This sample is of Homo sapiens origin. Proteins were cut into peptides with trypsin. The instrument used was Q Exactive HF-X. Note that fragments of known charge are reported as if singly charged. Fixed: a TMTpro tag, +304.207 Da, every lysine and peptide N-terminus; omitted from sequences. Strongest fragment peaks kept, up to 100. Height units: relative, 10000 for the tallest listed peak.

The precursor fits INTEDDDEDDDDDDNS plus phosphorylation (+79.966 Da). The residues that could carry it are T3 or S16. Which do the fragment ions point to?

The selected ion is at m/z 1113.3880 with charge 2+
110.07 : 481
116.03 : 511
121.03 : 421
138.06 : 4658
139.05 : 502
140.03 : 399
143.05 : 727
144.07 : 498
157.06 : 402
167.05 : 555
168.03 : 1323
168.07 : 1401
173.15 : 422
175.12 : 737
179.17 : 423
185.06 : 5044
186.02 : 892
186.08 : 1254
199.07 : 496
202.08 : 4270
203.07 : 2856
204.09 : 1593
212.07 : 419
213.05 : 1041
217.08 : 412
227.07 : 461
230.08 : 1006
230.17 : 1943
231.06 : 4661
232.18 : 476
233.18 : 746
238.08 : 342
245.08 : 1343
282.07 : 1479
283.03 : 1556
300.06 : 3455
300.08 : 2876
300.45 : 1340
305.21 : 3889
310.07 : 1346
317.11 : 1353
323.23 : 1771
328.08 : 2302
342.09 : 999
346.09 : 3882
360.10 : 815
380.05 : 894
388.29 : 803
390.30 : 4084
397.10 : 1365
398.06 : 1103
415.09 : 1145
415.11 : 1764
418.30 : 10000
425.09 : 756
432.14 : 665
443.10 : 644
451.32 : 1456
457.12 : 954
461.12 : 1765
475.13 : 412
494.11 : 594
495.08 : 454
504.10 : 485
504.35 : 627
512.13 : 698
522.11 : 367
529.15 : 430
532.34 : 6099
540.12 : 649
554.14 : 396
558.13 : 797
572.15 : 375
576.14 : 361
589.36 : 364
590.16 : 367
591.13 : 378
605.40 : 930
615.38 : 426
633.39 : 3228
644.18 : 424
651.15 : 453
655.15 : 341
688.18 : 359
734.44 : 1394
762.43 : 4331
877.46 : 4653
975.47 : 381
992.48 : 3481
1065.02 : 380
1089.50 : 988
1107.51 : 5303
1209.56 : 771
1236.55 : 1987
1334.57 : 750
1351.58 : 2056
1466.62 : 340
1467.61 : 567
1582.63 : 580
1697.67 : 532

Assigned site S16: INTEDDDEDDDDDDNS(+79.97). Putting the modification on S16 matches b4 at 762.43, b5 at 877.46 and b7 at 1107.51; putting it on T3 does not.

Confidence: 99%
What each peak is: 418.30 b1, 532.34 b2, 1107.51 b7, 231.06 internal-DD, 877.46 b5, 762.43 b4, 202.08 y2-H3PO4, 390.30 a1, 305.21 tag ion, 346.09 internal-DDD, 992.48 b6, 300.06 y2, 633.39 b3, 203.07 internal-DD-CO, 1351.58 b9, 1236.55 b8, 461.12 internal-DDDD, 283.03 y2-NH3, 734.44 a4, 317.11 y3-H3PO4, 245.08 internal-ED, 415.09 y3, 398.06 y3-NH3, 230.08 internal-DN, 342.09 internal-EDD-H2O, 1089.50 b7-H2O, 605.40 a3, 186.02 y1, 360.10 internal-EDD, 1334.57 b9-NH3, 432.14 y4-H3PO4, 504.35 a2, 227.07 internal-ED-H2O, 615.38 b3-H2O, 217.08 internal-ED-CO, 475.13 internal-EDDD, 1466.62 b10